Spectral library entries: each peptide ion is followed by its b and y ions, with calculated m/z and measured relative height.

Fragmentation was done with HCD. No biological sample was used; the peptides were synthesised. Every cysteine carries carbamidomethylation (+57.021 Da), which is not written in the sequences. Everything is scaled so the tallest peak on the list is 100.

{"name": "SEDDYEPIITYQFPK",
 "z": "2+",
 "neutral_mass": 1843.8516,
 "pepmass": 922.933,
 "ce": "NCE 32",
 "peakList": [[147.113, 6, "y1"], [217.082, 37, "b2"], [244.166, 25, "y2"], [332.109, 17, "b3"], [391.234, 18, "y3"], [447.136, 27, "b4"], [519.293, 12, "y4"], [553.816, 3, "y9(2+)"], [610.199, 11, "b5"], [682.356, 16, "y5"], [739.242, 8, "b6"], [783.404, 29, "y6"], [896.488, 18, "y7"], [1009.572, 5, "y8"], [1106.625, 100, "y9"], [1235.667, 20, "y10"], [1398.730, 6, "y11"]]}

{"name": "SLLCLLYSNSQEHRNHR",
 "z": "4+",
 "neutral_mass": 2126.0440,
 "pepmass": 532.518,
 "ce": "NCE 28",
 "peakList": [[175.119, 7, "y1"], [201.123, 26, "b2"], [312.178, 1, "y2"], [314.207, 5, "b3"], [355.176, 1, "y8(3+)"], [360.194, 4, "y5(2+)"], [393.190, 1, "y9(3+)"], [422.201, 5, "y10(3+)"], [424.715, 2, "y6(2+)"], [426.221, 1, "y3"], [474.238, 8, "b4"], [476.556, 8, "y11(3+)"], [488.745, 4, "y7(2+)"], [514.250, 3, "y12(3+)"], [551.945, 3, "y13(3+)"], [587.322, 11, "b5"], [589.282, 23, "y9(2+)"], [605.289, 12, "y14(3+)"], [605.965, 6, "b15(3+)"], [632.798, 77, "y10(2+)"], [642.983, 12, "y15(3+)"], [680.678, 1, "y16(3+)"], [700.406, 5, "b6"], [714.330, 100, "y11(2+)"], [719.381, 1, "y5"], [770.872, 59, "y12(2+)"], [827.414, 43, "y13(2+)"], [863.470, 1, "b7"], [907.429, 9, "y14(2+)"], [908.444, 4, "b15(2+)"]]}

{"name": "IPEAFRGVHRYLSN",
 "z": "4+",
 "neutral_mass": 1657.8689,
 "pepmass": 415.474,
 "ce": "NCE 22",
 "peakList": [[133.061, 3, "y1"], [211.144, 1, "b2"], [220.093, 1, "y2"], [336.519, 1, "b9(3+)"], [388.553, 1, "b10(3+)"], [395.204, 1, "y6(2+)"], [411.224, 3, "b4"], [440.570, 1, "y11(3+)"], [442.907, 2, "b11(3+)"], [480.602, 1, "b12(3+)"], [483.585, 3, "y12(3+)"], [496.240, 1, "y4"], [509.612, 4, "b13(3+)"], [515.936, 100, "y13(3+)"], [551.299, 1, "y9(2+)"], [624.833, 1, "y10(2+)"], [652.341, 1, "y5"], [660.352, 4, "y11(2+)"], [663.857, 1, "b11(2+)"], [724.873, 4, "y12(2+)"]]}

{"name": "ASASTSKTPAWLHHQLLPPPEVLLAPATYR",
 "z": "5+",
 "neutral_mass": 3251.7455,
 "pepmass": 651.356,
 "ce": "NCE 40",
 "peakList": [[159.076, 8, "b2"], [175.119, 21, "y1"], [230.114, 1, "b3"], [304.164, 25, "y5(2+)"], [317.146, 2, "b4"], [338.182, 5, "y2"], [396.224, 2, "y7(2+)"], [439.230, 11, "y3"], [510.267, 20, "y4"], [535.271, 8, "b15(3+)"], [572.965, 12, "b16(3+)"], [607.320, 100, "y5"], [610.660, 12, "b17(3+)"], [615.348, 1, "y11(2+)"], [643.011, 5, "b18(3+)"], [663.874, 4, "y12(2+)"], [669.844, 2, "b13(2+)"], [678.357, 37, "y6"], [712.401, 2, "y13(2+)"], [734.368, 8, "b8"], [738.373, 6, "b14(2+)"], [791.441, 25, "y7"], [802.402, 17, "b15(2+)"], [858.944, 22, "b16(2+)"], [904.525, 9, "y8"], [915.487, 30, "b17(2+)"], [964.013, 3, "b18(2+)"], [1003.594, 2, "y9"], [1125.587, 3, "b21(2+)"], [1201.621, 2, "b12"], [1338.680, 3, "b13"], [1829.966, 4, "b17"]]}